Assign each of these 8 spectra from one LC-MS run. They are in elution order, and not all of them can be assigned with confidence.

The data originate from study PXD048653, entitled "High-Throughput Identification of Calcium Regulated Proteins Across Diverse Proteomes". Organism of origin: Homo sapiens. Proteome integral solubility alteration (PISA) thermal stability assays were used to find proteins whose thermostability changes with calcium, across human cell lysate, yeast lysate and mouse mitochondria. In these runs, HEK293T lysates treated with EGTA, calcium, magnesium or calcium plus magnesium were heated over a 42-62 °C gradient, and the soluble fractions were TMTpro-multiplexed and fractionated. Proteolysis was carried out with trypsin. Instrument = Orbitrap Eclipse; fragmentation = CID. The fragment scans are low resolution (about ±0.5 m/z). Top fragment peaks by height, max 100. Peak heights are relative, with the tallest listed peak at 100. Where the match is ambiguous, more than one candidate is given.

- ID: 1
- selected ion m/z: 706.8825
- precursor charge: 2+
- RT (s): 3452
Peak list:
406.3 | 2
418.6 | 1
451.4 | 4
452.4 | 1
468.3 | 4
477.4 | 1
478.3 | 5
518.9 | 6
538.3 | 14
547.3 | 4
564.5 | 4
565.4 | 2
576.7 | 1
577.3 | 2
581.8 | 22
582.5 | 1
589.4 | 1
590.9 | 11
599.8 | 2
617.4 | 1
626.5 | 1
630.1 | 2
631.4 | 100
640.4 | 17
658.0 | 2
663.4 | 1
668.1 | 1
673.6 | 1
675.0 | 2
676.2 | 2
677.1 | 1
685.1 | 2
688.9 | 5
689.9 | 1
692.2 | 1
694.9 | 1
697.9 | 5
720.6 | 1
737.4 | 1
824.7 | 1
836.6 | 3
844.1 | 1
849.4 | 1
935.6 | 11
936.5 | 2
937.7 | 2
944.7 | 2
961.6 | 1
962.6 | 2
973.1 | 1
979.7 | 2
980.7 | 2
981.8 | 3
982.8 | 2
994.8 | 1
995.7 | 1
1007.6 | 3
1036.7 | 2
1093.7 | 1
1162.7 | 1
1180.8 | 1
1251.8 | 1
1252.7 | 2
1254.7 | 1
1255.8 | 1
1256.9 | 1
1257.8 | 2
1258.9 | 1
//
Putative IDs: {"[+304.2071]-TAPYVVTGSVD": 0.90}
Peak identities:
478.3 → y5
1007.6 → y10
406.3 → b1
836.6 → b5
935.6 → b6
1036.7 → b7
697.9 → precursor-H2O²⁺
936.5 → b6 isotope

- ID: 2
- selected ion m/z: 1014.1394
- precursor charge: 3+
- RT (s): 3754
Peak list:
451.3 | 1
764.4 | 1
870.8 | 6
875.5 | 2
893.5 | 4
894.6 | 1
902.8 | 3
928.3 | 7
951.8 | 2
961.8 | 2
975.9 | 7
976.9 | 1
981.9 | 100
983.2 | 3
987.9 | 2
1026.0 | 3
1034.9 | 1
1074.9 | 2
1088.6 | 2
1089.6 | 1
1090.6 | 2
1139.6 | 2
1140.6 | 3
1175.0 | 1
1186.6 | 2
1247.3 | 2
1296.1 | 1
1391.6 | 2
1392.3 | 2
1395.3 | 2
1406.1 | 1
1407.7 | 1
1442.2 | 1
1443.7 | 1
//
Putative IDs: {"[+304.2071]-RES[+79.9663]VASGDDRAEEDMDEAIEK[+304.2071]": 0.40, "[+304.2071]-RESVAS[+79.9663]GDDRAEEDMDEAIEK[+304.2071]": 0.40}
Peak identities, assuming the first:
893.5 → y5
1139.6 → y7
870.8 → y12²⁺
928.3 → y13²⁺
1186.6 → b8
951.8 → b14²⁺
1074.9 → b16²⁺
1088.6 → b8-H3PO4
902.8 → b14-H3PO4²⁺
981.9 → precursor-H3PO4³⁺
894.6 → y5 isotope
1089.6 → b8-H3PO4 isotope

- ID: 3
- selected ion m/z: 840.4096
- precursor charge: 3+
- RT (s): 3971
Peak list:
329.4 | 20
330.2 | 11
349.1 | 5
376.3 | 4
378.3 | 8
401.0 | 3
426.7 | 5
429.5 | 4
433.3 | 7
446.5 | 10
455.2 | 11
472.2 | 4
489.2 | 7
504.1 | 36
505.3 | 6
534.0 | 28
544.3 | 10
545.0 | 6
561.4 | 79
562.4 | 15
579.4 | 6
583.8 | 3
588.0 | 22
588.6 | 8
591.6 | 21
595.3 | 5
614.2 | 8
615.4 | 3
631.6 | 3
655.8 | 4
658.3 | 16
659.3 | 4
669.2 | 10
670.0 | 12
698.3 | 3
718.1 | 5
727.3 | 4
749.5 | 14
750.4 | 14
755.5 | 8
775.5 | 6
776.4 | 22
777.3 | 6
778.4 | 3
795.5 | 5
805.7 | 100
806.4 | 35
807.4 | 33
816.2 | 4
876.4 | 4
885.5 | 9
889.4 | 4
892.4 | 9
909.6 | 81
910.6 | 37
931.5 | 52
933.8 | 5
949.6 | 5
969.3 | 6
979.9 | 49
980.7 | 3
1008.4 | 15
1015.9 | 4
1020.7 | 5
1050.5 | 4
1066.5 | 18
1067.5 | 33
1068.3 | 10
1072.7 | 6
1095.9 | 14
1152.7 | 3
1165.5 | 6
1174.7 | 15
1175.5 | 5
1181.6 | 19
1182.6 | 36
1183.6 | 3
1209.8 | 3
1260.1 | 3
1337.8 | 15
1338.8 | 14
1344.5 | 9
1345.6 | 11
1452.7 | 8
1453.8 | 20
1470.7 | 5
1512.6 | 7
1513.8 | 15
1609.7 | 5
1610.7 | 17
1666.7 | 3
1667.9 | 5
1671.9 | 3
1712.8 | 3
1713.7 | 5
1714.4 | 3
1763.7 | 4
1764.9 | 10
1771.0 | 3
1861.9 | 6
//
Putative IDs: {"[+304.2071]-AGAGPPPGPPAYDPYGPYC[+57.0215]PGR at M+1": 0.99}
Peak identities:
329.4 → y3
489.2 → y4
749.5 → y6
806.4 → y7
969.3 → y8
1066.5 → y9
534.0 → y9²⁺
1181.6 → y10
591.6 → y10²⁺
1344.5 → y11
1512.6 → y13
1609.7 → y14
805.7 → y14²⁺
1666.7 → y15
1763.7 → y16
979.9 → y18²⁺
1008.4 → y19²⁺
376.3 → b1
433.3 → b2
561.4 → b4
658.3 → b5
755.5 → b6
909.6 → b8
1174.7 → b11
588.0 → b11²⁺
1337.8 → b12
669.2 → b12²⁺
1452.7 → b13
775.5 → b14²⁺
1712.8 → b15
885.5 → b16²⁺
1095.9 → b19²⁺
472.2 → y4-NH3
718.1 → b13-H2O²⁺
562.4 → b4 isotope
659.3 → b5 isotope
910.6 → b8 isotope
1175.5 → b11 isotope
1338.8 → b12 isotope

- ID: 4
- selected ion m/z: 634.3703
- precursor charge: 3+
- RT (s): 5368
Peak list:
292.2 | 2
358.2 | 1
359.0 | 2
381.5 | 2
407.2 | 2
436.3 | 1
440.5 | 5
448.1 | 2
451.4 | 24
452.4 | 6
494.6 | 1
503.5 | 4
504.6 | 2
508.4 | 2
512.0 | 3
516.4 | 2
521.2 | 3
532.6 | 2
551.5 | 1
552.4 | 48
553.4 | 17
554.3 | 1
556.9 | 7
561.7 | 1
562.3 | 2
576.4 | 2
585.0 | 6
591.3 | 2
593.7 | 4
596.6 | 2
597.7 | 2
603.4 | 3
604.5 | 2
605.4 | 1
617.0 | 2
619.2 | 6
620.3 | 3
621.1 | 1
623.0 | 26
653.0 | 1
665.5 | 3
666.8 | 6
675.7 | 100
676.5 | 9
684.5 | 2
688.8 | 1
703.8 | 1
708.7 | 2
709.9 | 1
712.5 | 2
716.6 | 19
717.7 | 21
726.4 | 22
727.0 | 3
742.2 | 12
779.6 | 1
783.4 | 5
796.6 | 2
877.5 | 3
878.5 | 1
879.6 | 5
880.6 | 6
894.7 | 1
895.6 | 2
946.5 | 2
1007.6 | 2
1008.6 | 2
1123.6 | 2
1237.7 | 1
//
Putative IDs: {"[+304.2071]-LNAIYQN[+0.9840]NLTK[+304.2071]": 0.90}
Peak identities:
451.4 → y1
552.4 → y2
665.5 → y3
512.0 → y6²⁺
593.7 → y7²⁺
742.2 → y10²⁺
603.4 → b3
716.6 → b4
879.6 → b5
440.5 → b5²⁺
1007.6 → b6
619.2 → b8²⁺
675.7 → b9²⁺
726.4 → b10²⁺
676.5 → y9-H2O²⁺
452.4 → y1 isotope
553.4 → y2 isotope

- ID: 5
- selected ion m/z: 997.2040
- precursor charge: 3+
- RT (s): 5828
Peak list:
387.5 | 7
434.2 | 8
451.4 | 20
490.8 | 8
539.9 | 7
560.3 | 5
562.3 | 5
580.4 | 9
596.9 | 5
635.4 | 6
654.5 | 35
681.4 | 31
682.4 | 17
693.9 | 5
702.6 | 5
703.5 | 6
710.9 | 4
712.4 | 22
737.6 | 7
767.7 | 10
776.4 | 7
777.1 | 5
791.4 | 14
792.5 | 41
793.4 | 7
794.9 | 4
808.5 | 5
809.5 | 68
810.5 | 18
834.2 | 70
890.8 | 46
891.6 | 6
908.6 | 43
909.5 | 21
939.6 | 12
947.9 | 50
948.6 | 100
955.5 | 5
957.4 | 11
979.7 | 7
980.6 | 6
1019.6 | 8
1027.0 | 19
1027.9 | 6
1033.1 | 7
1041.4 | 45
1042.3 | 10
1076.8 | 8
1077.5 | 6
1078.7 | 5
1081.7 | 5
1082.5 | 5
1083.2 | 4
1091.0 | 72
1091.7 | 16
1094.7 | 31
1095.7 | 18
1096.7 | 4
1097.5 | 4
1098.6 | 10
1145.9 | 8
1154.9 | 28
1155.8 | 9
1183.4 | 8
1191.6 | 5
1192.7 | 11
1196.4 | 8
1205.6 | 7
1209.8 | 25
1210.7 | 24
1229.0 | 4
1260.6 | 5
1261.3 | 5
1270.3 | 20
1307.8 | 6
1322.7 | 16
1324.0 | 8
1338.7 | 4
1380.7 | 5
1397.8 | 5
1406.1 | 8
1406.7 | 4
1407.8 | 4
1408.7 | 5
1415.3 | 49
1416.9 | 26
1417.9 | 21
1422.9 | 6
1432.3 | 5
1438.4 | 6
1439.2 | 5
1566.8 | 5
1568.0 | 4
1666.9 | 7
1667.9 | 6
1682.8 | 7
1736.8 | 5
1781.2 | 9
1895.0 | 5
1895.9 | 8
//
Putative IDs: {"[+304.2071]-K[+304.2071]ELVNDDEDIDWVQTEK[+304.2071] at M+1": 0.95}
Peak identities:
451.4 → y1
580.4 → y2
681.4 → y3
809.5 → y4
908.6 → y5
1094.7 → y6
1209.8 → y7
1322.7 → y8
1566.8 → y10
737.6 → b1
979.7 → b3
490.8 → b3²⁺
539.9 → b4²⁺
1307.8 → b6
654.5 → b6²⁺
1422.9 → b7
1666.9 → b9
834.2 → b9²⁺
890.8 → b10²⁺
1895.0 → b11
947.9 → b11²⁺
1041.4 → b12²⁺
1091.0 → b13²⁺
1154.9 → b14²⁺
562.3 → y2-H2O
792.5 → y4-NH3
767.7 → b8-H2O²⁺
1081.7 → b13-H2O²⁺
1192.7 → b5 or y7-NH3
682.4 → y3 isotope
793.4 → y4-NH3 isotope
810.5 → y4 isotope
909.5 → y5 isotope
1095.7 → y6 isotope
1667.9 → b9 isotope

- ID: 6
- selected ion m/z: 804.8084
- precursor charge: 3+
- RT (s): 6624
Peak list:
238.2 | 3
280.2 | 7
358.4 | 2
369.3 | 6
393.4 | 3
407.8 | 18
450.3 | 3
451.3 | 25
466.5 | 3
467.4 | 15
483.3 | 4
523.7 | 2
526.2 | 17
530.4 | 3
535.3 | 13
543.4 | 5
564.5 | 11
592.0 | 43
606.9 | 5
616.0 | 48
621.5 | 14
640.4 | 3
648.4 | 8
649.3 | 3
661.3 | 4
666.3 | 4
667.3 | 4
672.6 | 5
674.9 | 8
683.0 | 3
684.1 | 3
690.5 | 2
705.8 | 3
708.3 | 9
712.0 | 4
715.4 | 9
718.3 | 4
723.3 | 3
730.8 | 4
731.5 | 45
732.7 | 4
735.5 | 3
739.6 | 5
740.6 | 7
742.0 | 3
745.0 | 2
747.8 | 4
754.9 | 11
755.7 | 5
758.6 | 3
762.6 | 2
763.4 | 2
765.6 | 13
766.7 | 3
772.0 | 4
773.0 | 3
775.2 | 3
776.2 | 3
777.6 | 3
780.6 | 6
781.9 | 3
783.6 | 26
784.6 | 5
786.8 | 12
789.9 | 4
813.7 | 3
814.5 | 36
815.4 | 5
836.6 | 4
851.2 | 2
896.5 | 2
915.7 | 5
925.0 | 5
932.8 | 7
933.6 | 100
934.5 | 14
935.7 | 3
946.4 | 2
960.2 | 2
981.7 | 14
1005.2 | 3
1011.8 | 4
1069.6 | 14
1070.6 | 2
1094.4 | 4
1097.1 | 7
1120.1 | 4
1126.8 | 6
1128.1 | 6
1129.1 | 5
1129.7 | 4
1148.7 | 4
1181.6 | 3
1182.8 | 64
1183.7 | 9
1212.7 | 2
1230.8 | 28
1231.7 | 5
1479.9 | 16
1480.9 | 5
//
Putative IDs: {"[+304.2071]-PQANVPSALPSLPAGSGLK[+304.2071]": 0.99}
Peak identities:
451.3 → y1
564.5 → y2
621.5 → y3
765.6 → y5
836.6 → y6
933.6 → y7
467.4 → y7²⁺
1230.8 → y10
616.0 → y10²⁺
672.6 → y11²⁺
530.4 → b2
715.4 → b4
814.5 → b5
407.8 → b5²⁺
1069.6 → b8
535.3 → b8²⁺
1182.8 → b9
592.0 → b9²⁺
1479.9 → b12
981.7 → b18²⁺
690.5 → y4-H2O
674.9 → b11-H2O²⁺
731.5 → b12-H2O²⁺
708.3 → y12²⁺ or y4
766.7 → y5 isotope
815.4 → b5 isotope
934.5 → y7 isotope
1070.6 → b8 isotope
1183.7 → b9 isotope
1231.7 → y10 isotope
1480.9 → b12 isotope

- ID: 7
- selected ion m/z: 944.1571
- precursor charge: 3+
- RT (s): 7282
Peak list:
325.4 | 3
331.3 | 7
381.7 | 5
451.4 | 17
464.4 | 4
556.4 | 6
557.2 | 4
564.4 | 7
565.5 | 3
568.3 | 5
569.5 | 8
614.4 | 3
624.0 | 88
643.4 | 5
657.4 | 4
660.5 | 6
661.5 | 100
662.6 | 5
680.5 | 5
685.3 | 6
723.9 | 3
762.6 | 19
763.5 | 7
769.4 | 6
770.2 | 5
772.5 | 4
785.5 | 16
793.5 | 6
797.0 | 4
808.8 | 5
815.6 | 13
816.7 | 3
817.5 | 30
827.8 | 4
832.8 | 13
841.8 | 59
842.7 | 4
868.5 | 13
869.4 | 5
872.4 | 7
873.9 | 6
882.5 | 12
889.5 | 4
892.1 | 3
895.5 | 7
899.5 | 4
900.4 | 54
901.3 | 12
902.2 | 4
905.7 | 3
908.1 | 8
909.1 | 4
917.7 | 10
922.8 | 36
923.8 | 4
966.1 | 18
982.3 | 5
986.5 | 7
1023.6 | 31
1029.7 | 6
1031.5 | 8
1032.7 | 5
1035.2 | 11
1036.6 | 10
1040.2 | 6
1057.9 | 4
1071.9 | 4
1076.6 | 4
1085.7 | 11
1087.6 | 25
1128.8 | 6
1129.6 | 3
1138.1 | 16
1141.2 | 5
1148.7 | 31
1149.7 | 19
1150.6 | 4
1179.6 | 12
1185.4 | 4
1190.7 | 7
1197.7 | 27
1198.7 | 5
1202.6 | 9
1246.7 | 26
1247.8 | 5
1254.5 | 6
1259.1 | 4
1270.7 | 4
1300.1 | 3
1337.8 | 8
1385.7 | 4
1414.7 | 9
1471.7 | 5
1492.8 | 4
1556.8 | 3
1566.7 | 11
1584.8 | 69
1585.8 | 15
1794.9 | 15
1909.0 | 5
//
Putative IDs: {"LEAIETQDPSLGC[+57.0215]GLPLNC[+57.0215]TPIK[+304.2071]": 0.99}
Peak identities:
451.4 → y1
564.4 → y2
661.5 → y3
331.3 → y3²⁺
762.6 → y4
1036.6 → y6
1149.7 → y7
1246.7 → y8
624.0 → y8²⁺
680.5 → y9²⁺
817.5 → y12²⁺
917.7 → y14²⁺
966.1 → y15²⁺
1023.6 → y16²⁺
1087.6 → y17²⁺
1138.1 → y18²⁺
1202.6 → y19²⁺
556.4 → b5
657.4 → b6
785.5 → b7
900.4 → b8
1197.7 → b11
1254.5 → b12
1414.7 → b13
1471.7 → b14
1584.8 → b15
841.8 → b16²⁺
1794.9 → b17
1909.0 → b18
1035.2 → b19²⁺
1085.7 → b20²⁺
1190.7 → b22²⁺
882.5 → b8-H2O
1179.6 → b11-H2O
1566.7 → b15-H2O
1076.6 → b20-H2O²⁺
872.4 → a8
662.6 → y3 isotope
763.5 → y4 isotope
901.3 → b8 isotope
1150.6 → y7 isotope
1198.7 → b11 isotope
1247.8 → y8 isotope
1585.8 → b15 isotope

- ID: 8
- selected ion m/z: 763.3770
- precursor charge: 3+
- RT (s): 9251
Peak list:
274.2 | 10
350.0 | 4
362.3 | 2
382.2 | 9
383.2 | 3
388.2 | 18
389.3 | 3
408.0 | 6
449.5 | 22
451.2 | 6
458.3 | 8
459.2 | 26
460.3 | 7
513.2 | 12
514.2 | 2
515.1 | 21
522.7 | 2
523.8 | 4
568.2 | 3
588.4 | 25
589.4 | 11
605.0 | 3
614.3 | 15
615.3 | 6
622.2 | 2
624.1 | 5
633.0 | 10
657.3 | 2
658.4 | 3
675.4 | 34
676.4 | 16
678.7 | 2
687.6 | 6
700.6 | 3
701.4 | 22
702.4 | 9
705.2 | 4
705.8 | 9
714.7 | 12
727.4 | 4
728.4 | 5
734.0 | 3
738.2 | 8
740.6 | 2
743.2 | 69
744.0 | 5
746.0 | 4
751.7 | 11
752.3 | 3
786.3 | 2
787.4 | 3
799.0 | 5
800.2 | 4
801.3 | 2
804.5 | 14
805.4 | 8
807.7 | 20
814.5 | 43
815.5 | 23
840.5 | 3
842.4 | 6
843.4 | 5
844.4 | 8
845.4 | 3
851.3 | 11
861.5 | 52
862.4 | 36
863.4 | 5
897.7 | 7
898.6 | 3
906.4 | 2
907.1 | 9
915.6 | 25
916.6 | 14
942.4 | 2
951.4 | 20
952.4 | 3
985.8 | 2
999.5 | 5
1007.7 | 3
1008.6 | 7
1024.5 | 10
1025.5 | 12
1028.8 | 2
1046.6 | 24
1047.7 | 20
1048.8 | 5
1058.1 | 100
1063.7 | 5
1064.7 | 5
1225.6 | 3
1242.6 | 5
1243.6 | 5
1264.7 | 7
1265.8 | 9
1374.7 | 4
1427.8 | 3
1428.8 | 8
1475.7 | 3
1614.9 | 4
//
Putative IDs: {"[+304.2071]-GPELLTM[+15.9949]W[+31.9898]FGESEANVR": 0.90}
Peak identities:
274.2 → y2
388.2 → y3
459.2 → y4
675.4 → y6
804.5 → y7
861.5 → y8
738.2 → y12²⁺
362.3 → b1
701.4 → b4
814.5 → b5
1427.8 → b9
714.7 → b9²⁺
743.2 → b10²⁺
807.7 → b11²⁺
951.4 → b14²⁺
658.4 → y6-NH3
787.4 → y7-NH3
844.4 → y8-NH3
588.4 → y5 or b3
851.3 → y14²⁺ or b12²⁺
389.3 → y3 isotope
460.3 → y4 isotope
676.4 → y6 isotope
702.4 → b4 isotope
805.4 → y7 isotope
815.5 → b5 isotope
845.4 → y8-NH3 isotope
862.4 → y8 isotope